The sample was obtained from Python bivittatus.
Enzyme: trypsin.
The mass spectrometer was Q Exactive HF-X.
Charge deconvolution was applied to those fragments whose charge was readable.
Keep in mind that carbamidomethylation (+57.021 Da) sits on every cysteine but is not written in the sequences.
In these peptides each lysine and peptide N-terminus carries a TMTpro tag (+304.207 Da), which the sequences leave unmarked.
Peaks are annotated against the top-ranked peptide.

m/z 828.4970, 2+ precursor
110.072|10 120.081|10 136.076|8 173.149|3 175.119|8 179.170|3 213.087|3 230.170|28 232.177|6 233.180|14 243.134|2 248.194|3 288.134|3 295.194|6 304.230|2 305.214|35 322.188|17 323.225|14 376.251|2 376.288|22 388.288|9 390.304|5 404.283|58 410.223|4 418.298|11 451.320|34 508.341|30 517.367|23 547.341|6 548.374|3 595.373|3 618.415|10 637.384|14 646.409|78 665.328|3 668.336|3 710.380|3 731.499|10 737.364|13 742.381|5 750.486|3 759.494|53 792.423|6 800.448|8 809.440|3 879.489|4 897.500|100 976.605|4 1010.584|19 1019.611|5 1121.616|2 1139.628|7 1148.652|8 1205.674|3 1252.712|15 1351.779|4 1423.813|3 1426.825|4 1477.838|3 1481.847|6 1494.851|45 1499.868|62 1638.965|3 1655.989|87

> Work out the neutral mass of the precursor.
Subtract 1.00728 from the m/z and multiply the result by 2: 1654.979 Da.

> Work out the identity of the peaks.
m/z 136.076: Imm-Y
m/z 243.134: int LE
m/z 305.214: cleaved tag
m/z 376.288: a1+
m/z 404.283: b1+
m/z 451.320: y1+
m/z 508.341: y2+
m/z 517.367: b2+
m/z 618.415: a3+
m/z 637.384: y3+
m/z 646.409: b3+
m/z 731.499: a4+
m/z 759.494: b4+
m/z 800.448: y4+
m/z 879.489: y5-H2O+
m/z 897.500: y5+
m/z 1010.584: y6+
m/z 1019.611: b6+
m/z 1121.616: y7-H2O+
m/z 1139.628: y7+
m/z 1148.652: b7+
m/z 1205.674: b8+
m/z 1252.712: y8+
m/z 1655.989: parent+

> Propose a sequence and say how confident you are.
* VLELPYEGK (prob. 99%)

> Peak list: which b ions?
b1, b2, b3, b4, b6, b7 and b8.